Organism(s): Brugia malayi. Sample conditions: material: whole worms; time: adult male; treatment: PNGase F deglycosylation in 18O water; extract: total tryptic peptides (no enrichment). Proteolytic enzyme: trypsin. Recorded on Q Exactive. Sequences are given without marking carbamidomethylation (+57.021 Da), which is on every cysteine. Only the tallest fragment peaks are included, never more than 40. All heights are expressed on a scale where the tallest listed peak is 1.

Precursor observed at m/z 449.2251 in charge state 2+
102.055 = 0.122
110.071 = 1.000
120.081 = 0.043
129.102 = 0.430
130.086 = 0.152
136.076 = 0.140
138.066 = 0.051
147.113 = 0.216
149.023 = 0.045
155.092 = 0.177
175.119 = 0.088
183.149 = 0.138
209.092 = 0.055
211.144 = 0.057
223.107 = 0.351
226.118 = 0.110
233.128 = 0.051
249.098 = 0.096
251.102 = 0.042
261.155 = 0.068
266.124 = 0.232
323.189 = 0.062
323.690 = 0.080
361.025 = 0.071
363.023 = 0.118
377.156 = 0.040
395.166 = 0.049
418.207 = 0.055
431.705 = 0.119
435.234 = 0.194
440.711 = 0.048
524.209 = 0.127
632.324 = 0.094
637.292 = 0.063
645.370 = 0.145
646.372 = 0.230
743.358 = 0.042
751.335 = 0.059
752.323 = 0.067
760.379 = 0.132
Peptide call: HQEELNK, 99%
Mods: none
Bond coverage: 6 of 6
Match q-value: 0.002
Precursor neutral mass: 896.436 Da
Residues whose order the peaks leave open: none
Fragment assignments:
147.113,y1
261.155,y2
632.324,y5
760.379,y6
266.124,b2
395.166,b3
524.209,b4
637.292,b5
751.335,b6
129.102,y1-H2O
130.086,y1-NH3
743.358,y6-NH3
249.098,b2-NH3
377.156,b3-H2O
440.711,precursor-NH3²⁺
102.055,imm. E
110.071,imm. H